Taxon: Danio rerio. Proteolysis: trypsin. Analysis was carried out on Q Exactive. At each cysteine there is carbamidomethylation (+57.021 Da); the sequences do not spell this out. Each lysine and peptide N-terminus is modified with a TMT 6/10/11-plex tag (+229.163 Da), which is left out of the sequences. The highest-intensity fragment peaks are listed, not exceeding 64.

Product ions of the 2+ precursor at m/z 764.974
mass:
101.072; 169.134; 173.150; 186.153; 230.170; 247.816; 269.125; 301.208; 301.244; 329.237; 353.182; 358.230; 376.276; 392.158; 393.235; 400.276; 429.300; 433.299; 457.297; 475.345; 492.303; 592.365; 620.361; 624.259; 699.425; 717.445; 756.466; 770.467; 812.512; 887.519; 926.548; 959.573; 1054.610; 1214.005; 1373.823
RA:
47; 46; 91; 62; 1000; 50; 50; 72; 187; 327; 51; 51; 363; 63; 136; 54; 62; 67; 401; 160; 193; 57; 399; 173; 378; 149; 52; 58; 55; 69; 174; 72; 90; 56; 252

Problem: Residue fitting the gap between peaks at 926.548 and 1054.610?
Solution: The gap comes to 128.062. The residue that fits is glutamine (Q), residue mass 128.059.

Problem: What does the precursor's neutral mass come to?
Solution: 1527.933 Da; that is (m/z − 1.00728) times 2.

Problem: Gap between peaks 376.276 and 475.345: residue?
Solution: A difference of 99.069 is observed; it matches valine (V), residue mass 99.068.

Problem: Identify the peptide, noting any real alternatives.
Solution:
  VQLELNQVK	near certain, 99%

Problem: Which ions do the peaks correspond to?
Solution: 101.072 -> Q immonium, 230.170 -> cleaved tag, 301.244 -> a1, 329.237 -> b1, 376.276 -> y1, 429.300 -> a2, 457.297 -> b2, 475.345 -> y2, 699.425 -> b4, 717.445 -> y4, 756.466 -> prec-NH3++, 812.512 -> b5, 926.548 -> b6, 959.573 -> y6, 1054.610 -> b7

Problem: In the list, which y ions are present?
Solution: y1, y2, y4 and y6.

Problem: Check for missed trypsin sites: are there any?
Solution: None.